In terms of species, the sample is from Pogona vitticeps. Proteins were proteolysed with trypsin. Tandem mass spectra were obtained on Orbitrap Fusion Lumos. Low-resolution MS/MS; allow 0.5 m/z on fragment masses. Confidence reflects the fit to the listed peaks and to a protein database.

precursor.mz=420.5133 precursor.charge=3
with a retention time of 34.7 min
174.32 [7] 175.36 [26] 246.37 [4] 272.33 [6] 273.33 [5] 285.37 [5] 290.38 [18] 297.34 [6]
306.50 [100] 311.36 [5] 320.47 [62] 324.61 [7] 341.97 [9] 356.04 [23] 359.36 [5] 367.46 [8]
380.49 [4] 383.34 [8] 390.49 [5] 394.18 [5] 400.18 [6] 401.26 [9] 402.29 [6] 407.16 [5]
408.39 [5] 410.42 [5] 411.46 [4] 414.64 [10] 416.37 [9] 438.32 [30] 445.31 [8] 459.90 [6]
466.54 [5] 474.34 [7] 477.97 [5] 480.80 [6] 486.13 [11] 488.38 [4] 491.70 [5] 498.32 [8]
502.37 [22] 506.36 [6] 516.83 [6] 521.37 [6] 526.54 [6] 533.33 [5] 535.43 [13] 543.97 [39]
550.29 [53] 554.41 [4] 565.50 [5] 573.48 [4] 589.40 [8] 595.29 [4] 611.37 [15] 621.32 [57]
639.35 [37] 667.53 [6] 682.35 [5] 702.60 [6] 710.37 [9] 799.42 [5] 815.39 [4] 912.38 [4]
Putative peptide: [Acetyl]-MDRGHAMEDR
Reliability: near certain
Other candidates: -
Elemental formula: C48H78N18O18S2
Mass error: -0.2 ppm
Explained intensity: 51%
Protein: Synaptic vesicle glycoprotein 2C isoform X1 (SV2C, A0A6J0UHU4)
Protein's organism: Pogona vitticeps
Residues the ladder does not order: D2-R3, M7-E8
Matched peaks: 175.36 [y1 +R], 290.38 [y2 +D], 550.29 [y4 +ME], 621.32 [y5 +A], 815.39 [y7 +GH], 408.39 [y7++], 543.97 [y9++ +DR], 445.31 [b3 +[Acetyl]-MDR], 502.37 [b4 +G], 639.35 [b5 +H], 320.47 [b5++], 710.37 [b6 +A], 356.04 [b6++], 401.26 [y3-H2O], 533.33 [y4-NH3], 611.37 [a5], 486.13 [b8++ or y8++], 414.64 [precursor-H2O+++]